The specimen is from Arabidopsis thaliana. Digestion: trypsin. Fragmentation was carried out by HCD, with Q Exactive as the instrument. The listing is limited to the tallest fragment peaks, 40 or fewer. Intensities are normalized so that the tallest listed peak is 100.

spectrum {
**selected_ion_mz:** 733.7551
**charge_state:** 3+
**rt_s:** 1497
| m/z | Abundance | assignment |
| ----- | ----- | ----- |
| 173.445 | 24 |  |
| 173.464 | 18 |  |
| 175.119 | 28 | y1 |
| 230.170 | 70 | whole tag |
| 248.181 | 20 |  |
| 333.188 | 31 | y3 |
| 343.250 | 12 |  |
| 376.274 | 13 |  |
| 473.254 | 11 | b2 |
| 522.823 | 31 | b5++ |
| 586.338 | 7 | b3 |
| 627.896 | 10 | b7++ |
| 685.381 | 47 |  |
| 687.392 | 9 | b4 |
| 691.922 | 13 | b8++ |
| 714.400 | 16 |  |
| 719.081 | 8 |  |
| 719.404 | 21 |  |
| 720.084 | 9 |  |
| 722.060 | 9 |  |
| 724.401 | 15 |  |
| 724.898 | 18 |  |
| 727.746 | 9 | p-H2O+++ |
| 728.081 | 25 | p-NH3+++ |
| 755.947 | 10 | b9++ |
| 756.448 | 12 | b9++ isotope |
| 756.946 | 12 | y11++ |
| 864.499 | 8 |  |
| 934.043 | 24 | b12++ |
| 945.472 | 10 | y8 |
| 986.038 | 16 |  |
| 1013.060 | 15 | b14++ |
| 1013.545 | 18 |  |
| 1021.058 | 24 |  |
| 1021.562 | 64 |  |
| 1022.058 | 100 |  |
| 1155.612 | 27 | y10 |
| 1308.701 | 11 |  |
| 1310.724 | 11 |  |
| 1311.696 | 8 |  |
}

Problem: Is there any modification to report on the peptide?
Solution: Yes, it has a TMT 6/10/11-plex tag on the N-terminus and a TMT 6/10/11-plex tag on K5.

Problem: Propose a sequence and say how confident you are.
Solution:
1. (tmt)-NELTK(tmt)PLQQLQDSAR, confident, 99%